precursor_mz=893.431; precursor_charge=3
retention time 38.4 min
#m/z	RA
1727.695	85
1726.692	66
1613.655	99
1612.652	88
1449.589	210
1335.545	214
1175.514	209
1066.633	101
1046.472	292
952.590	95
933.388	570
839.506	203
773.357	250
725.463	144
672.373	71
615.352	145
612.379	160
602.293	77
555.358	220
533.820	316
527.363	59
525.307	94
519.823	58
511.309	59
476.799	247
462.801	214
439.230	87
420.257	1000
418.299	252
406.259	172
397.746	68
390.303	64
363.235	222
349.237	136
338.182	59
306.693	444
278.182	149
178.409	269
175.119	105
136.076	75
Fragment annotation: 136.076 Y immonium, 175.119 y1, 278.182 b2²⁺, 306.693 b3²⁺, 338.182 y2, 363.235 b4²⁺, 390.303 a1, 418.299 b1, 420.257 b5²⁺, 439.230 y3, 476.799 b6²⁺, 525.307 b7-NH3²⁺, 527.363 a2, 533.820 b7²⁺, 555.358 b2, 602.293 y4, 612.379 b3, 615.352 b8²⁺, 672.373 b9²⁺, 725.463 b4, 773.357 y6, 839.506 b5, 933.388 y7, 952.590 b6, 1046.472 y8, 1066.633 b7, 1175.514 y9, 1335.545 y10, 1449.589 y11, 1612.652 y12, 1613.655 y12 M+1, 1726.692 y13, 1727.695 y13 M+1
Candidate: [TMTpro]-LHGLNINYNC[Carbamidomethyl]EIC[Carbamidomethyl]GNYTYR, confident
PTMs: a TMTpro tag on the N-terminus, carbamidomethylation on C10 and carbamidomethylation on C13
Explained intensity: 87%
Backbone bonds with an ion: 17 of 18
From protein: Splicing factor 3A subunit 3 (SF3A3, Q12874)
Position in protein: 399-417

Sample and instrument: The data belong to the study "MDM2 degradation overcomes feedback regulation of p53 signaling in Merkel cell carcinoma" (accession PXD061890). The biological material was derived from Homo sapiens. Protease used: trypsin. Measured on Orbitrap Fusion Lumos (HCD).